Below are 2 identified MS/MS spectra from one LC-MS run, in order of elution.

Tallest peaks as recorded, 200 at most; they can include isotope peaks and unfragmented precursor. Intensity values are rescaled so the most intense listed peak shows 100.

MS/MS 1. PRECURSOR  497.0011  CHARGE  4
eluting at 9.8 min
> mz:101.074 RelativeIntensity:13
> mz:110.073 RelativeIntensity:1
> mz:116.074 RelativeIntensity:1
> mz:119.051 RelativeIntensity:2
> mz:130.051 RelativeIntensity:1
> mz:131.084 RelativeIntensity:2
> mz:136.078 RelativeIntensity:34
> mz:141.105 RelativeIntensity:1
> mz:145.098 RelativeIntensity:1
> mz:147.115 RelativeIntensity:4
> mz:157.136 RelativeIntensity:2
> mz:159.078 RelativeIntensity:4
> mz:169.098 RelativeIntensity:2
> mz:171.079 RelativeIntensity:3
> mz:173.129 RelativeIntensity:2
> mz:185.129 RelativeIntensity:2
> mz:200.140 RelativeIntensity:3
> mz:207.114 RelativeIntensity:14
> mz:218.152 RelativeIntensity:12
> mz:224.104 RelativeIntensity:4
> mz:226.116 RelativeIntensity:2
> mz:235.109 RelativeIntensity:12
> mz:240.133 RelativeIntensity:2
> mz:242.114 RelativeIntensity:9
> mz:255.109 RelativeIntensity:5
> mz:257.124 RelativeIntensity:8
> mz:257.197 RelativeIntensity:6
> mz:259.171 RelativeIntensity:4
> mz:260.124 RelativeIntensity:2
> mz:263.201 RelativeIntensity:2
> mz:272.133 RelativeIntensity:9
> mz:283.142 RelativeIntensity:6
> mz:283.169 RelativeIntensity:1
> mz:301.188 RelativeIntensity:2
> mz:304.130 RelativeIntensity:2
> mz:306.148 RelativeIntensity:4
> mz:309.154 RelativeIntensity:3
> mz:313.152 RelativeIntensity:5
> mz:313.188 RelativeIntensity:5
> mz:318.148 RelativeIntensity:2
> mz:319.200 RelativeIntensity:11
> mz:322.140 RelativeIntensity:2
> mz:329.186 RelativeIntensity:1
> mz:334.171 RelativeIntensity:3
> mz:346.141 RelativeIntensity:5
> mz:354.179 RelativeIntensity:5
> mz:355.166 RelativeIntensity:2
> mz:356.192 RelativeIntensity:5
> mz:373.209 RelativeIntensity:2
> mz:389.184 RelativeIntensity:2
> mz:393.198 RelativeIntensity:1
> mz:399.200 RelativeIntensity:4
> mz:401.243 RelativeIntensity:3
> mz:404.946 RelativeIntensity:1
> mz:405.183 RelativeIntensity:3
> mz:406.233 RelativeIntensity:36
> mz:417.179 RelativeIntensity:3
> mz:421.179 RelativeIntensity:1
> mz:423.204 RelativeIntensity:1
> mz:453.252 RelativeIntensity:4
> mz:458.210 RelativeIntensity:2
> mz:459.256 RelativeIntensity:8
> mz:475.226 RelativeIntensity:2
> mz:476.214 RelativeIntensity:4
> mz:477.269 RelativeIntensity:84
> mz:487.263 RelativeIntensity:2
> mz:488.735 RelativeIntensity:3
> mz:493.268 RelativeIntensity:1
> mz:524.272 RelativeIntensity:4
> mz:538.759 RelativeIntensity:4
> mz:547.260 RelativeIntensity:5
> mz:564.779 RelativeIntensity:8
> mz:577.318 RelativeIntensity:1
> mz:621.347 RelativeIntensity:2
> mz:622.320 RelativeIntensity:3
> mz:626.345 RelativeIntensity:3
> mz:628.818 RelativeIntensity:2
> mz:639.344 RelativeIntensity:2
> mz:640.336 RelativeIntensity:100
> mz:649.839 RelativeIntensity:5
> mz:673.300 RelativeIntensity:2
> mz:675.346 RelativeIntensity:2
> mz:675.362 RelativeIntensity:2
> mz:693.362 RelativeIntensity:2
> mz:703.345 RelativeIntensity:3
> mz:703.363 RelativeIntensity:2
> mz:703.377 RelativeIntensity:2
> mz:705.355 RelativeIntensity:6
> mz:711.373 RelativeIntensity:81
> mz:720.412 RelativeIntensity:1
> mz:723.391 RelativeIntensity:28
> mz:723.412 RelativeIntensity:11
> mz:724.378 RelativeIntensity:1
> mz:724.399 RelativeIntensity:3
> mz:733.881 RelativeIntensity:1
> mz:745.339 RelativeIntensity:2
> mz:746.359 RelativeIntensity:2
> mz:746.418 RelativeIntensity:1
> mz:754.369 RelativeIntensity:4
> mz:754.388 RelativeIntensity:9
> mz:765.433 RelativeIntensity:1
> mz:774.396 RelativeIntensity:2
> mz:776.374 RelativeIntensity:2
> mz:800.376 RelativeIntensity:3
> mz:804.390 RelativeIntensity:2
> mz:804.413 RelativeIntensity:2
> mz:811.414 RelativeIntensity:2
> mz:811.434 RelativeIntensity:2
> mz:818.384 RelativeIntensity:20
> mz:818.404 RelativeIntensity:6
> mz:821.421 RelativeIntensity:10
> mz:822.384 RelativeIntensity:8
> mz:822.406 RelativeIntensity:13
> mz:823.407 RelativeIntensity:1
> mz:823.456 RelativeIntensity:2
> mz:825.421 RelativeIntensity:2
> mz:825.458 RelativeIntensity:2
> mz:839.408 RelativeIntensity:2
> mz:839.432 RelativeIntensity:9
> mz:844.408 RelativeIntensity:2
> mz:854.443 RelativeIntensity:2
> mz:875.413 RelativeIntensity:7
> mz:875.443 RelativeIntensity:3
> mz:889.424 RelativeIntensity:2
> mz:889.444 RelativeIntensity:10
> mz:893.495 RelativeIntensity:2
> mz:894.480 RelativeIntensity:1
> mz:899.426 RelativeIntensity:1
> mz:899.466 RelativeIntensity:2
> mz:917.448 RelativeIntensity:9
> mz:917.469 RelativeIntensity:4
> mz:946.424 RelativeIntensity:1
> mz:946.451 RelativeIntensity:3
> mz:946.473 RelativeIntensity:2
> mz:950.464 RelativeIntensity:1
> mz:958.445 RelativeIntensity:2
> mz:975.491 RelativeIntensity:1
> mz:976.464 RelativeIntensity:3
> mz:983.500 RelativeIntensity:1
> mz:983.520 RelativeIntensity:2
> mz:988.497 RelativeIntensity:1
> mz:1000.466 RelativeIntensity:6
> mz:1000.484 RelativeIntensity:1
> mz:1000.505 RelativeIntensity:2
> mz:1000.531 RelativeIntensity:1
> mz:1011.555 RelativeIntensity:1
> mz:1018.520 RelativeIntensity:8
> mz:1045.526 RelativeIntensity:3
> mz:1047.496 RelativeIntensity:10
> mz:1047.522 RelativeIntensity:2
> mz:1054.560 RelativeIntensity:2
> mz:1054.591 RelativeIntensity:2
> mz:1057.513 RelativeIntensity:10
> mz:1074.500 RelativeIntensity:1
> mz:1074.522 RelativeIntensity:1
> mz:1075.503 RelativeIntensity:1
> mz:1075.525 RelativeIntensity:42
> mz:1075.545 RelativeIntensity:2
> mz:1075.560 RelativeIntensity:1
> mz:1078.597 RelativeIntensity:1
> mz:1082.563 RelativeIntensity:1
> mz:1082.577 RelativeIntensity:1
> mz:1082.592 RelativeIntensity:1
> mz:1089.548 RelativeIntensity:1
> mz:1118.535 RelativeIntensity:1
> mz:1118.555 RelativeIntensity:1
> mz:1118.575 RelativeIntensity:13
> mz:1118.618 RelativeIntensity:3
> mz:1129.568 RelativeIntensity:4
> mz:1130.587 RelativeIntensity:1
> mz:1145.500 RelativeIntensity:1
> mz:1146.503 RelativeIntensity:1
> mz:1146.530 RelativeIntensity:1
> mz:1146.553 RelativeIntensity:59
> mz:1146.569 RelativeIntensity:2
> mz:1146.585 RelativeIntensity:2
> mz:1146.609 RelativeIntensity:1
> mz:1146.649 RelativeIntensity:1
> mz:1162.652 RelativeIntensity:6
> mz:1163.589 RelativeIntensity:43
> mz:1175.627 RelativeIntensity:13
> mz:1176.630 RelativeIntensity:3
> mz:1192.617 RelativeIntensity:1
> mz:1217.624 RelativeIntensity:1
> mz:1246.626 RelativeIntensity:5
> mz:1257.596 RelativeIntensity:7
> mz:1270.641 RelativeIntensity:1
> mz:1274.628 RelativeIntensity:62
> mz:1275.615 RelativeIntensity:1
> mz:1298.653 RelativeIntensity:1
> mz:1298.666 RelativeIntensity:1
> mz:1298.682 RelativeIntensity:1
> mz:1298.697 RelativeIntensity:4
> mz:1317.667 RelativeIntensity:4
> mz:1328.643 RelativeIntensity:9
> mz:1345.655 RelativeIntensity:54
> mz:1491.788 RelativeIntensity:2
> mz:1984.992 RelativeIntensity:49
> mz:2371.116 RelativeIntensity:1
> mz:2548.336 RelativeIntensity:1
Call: DRKM[Oxidation]VGDVTGAQAYASTAK
ID confidence: 99%
Mods: oxidation on M4 | Intensity explained: 68% | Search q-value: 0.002
Fragment assignments:
| m/z | ion |
|---|---|
| 131.084 | internal TG-CO |
| 136.078 | imm(Y) |
| 147.115 | y1 |
| 159.078 | internal TG |
| 200.140 | y2-H2O |
| 207.114 | internal AY-CO |
| 218.152 | y2 |
| 235.109 | internal AY |
| 242.114 | internal AST-H2O |
| 255.109 | b2-NH3 |
| 257.124 | internal GAQ |
| 260.124 | internal AST |
| 272.133 | b2 |
| 301.188 | y3-H2O |
| 304.130 | internal YAS-H2O |
| 306.148 | internal AYA |
| 319.200 | y3 |
| 322.140 | internal YAS |
| 329.186 | internal VTGA |
| 356.192 | y7++ |
| 406.233 | y4 |
| 459.256 | y5-H2O |
| 477.269 | y5 |
| 547.260 | b4 |
| 564.779 | b11-H2O++ |
| 622.320 | y6-H2O |
| 628.818 | b12-H2O++ |
| 640.336 | y6 |
| 675.362 | a6 |
| 693.362 | y7-H2O |
| 703.345 | b6 |
| 711.373 | y7 |
| 746.359 | b14-NH3++ |
| 754.388 | b7-CH4SO |
| 800.376 | b7-H2O |
| 818.384 | b7 |
| 821.421 | y8-H2O |
| 822.406 | y8-NH3 |
| 823.407 | y8-NH3 iso1 |
| 839.432 | y8 |
| 875.413 | b17-H2O++ |
| 917.448 | b8 |
| 950.464 | y10-NH3 |
| 1000.484 | b9-H2O |
| 1018.520 | b9 |
| 1057.513 | b10-H2O |
| 1075.525 | b10 |
| 1082.563 | b11-CH4SO |
| 1118.575 | a11 |
| 1146.553 | b11 |
| 1246.626 | a12 |
| 1257.596 | b12-NH3 |
| 1274.628 | b12 |
| 1317.667 | a13 |
| 1328.643 | b13-NH3 |
| 1345.655 | b13 |
| 1984.992 | precursor |

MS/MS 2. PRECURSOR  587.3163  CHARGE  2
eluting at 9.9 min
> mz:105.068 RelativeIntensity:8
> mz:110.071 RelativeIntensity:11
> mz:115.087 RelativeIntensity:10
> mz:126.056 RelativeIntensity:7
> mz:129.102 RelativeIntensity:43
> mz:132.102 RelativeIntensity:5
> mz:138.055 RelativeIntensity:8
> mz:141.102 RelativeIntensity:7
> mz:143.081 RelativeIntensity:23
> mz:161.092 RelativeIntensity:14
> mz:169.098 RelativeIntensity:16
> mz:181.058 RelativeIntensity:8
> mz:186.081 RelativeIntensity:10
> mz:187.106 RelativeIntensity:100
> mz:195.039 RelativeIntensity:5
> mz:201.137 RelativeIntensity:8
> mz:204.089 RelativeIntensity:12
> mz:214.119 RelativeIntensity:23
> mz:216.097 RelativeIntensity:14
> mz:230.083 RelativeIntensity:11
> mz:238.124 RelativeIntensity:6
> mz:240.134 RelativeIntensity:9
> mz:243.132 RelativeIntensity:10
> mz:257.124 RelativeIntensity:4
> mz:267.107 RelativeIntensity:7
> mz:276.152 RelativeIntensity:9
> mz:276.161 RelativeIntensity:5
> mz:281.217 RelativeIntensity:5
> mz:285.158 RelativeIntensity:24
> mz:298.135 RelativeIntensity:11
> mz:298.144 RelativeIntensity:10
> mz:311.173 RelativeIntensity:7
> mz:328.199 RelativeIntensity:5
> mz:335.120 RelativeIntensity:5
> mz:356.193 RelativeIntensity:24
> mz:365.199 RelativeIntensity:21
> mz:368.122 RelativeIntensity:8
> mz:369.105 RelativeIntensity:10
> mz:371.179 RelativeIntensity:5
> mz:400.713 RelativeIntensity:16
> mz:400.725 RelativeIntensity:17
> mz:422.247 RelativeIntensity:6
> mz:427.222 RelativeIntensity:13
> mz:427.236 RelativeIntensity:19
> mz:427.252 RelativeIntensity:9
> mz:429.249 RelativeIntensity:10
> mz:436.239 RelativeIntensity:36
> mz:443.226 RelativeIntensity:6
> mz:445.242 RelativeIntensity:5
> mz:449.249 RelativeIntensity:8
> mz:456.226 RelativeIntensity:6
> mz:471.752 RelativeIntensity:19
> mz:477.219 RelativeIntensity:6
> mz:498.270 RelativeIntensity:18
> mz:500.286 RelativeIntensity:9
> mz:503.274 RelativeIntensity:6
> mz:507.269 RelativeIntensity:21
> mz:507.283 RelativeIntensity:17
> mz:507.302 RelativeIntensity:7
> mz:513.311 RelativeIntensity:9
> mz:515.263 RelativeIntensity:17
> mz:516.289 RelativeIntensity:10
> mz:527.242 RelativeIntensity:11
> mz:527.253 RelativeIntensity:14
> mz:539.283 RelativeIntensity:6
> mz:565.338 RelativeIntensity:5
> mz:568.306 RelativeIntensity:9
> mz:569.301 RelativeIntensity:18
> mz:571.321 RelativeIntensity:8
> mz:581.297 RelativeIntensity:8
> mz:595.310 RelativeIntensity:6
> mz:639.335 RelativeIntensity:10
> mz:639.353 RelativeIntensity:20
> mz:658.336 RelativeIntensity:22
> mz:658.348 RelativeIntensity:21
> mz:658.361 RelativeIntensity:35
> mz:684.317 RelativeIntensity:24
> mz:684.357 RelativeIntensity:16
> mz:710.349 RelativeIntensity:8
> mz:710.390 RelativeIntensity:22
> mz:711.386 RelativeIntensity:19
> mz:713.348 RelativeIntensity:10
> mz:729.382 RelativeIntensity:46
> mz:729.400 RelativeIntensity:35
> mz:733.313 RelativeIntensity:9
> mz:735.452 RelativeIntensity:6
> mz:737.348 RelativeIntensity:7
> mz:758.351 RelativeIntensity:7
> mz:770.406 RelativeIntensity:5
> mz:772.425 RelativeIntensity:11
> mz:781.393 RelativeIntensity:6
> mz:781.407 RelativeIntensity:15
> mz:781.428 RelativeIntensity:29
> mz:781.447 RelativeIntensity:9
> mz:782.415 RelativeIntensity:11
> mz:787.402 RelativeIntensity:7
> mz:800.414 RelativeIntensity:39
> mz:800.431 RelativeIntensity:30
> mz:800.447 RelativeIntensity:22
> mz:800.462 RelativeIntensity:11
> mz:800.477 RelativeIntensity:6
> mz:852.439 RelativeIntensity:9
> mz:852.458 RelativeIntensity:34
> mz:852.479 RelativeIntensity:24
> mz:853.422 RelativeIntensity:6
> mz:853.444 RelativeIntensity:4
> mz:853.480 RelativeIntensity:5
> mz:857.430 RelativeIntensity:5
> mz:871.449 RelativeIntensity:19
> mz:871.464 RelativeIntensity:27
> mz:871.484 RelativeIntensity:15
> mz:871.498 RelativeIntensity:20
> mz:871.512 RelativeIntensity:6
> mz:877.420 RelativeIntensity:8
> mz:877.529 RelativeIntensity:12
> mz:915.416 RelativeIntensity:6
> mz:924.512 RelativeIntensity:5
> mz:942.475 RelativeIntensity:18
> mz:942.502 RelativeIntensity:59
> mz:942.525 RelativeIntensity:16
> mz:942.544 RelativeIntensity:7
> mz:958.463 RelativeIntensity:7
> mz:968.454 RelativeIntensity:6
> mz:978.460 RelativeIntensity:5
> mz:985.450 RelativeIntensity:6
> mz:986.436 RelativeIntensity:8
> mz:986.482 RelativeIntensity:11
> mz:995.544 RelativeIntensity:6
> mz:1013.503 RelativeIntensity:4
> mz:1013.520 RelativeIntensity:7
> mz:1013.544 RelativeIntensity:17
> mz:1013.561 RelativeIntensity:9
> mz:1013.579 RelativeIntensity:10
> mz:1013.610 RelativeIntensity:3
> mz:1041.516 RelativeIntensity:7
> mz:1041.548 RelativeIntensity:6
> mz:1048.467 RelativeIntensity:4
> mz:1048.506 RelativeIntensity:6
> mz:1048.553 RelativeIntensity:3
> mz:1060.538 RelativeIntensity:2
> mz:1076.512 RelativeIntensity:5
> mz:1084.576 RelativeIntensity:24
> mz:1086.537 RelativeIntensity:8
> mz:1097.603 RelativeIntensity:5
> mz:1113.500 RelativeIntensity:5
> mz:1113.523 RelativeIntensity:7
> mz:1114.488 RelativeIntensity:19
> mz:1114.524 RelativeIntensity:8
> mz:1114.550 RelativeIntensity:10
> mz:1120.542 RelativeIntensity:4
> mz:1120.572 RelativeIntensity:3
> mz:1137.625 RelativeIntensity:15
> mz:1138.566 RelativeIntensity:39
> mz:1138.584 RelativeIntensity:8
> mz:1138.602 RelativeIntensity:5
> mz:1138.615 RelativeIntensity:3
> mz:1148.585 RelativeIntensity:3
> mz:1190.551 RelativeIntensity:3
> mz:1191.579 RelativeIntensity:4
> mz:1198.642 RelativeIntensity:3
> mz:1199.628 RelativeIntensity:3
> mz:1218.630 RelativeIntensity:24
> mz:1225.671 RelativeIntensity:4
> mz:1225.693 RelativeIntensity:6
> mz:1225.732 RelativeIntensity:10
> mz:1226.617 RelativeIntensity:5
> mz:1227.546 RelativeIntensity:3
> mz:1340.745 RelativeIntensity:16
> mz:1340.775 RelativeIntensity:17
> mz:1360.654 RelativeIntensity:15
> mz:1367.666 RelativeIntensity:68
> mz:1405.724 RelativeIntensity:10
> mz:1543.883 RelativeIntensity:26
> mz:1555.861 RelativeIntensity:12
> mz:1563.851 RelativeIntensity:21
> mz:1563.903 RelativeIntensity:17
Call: GTKGTAAAAAAAAAA
ID confidence: 85%
Mods: none | Intensity explained: 22%
Fragment assignments:
| m/z | ion |
|---|---|
| 143.081 | y2-H2O |
| 161.092 | y2 |
| 214.119 | y3-H2O |
| 285.158 | b7-H2O++ |
| 356.193 | b9-H2O++ |
| 365.199 | b9++ |
| 400.713 | b10++ |
| 427.236 | b5-H2O |
| 436.239 | b11++ |
| 445.242 | b5 |
| 471.752 | b12++ |
| 498.270 | b6-H2O |
| 507.269 | b13++ |
| 569.301 | b7-H2O |
| 658.348 | b8 |
| 729.382 | b9 |
| 800.431 | b10 |
| 871.464 | b11 |
| 942.502 | b12 |
| 995.544 | b13-H2O |
| 1013.544 | b13 |
| 1084.576 | b14 |

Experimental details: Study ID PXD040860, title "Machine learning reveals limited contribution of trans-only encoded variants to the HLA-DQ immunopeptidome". Organism(s): Homo sapiens. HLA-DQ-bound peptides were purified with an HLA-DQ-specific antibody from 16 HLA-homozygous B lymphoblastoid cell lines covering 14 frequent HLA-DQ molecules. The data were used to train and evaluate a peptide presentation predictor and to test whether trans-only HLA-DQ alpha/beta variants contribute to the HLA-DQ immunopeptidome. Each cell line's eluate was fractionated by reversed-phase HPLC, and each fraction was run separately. Recorded for this sample: run type: fraction series; strain: IHW09090; material: HLA-homozygous B lymphoblastoid cells; medium: RPMI with 15% fetal bovine serum and sodium pyruvate; extract: HLA-DQ-bound peptides (SPVL3 antibody affinity eluate); fraction: RP-HPLC fraction 16. No protease digestion was performed before the peptides were measured. What were the spectra measured on? TripleTOF 5600.